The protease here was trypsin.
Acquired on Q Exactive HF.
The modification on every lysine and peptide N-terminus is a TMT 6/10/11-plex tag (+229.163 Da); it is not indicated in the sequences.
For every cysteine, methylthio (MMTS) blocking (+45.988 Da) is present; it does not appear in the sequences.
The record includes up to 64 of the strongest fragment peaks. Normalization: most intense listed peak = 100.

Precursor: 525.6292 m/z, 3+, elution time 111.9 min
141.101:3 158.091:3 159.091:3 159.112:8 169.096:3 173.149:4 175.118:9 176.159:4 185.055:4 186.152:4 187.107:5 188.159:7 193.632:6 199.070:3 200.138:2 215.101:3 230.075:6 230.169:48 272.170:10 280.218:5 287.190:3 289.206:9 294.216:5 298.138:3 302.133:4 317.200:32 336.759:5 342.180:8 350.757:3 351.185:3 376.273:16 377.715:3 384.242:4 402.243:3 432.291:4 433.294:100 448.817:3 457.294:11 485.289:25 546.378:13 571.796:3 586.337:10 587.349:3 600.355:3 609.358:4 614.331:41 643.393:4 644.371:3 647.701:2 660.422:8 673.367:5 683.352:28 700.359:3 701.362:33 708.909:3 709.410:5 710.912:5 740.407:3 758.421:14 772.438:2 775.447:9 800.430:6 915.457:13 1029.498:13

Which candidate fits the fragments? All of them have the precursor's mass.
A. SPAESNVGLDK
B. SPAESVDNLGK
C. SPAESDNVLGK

Final answer: B, SPAESVDNLGK. A count of matched b and y ions gives 5 for A, 12 for B and 8 for C.

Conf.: 0.99
Peak assignments: y2+ (433.294) | whole tag (230.169) | b4+ (614.331) | b5+ (701.362) | b1+ (317.200) | b5-H2O+ (683.352) | b3+ (485.289) | y1+ (376.273) | y5-NH3+ (758.421) | b7+ (915.457) | y3+ (546.378) | b8+ (1029.498) | a3+ (457.294) | a4+ (586.337) | y5+ (775.447) | a1+ (289.206) | SV-CO internal (159.112) | y4+ (660.422) | b6+ (800.430) | DN internal (230.075) | a5+ (673.367) | SV internal (187.107) | y4-NH3+ (643.393) | SVD internal (302.133) | PA internal (169.096) | PA-CO internal (141.101) | VD internal (215.101) | PAE internal (298.138) | a6+ (772.438)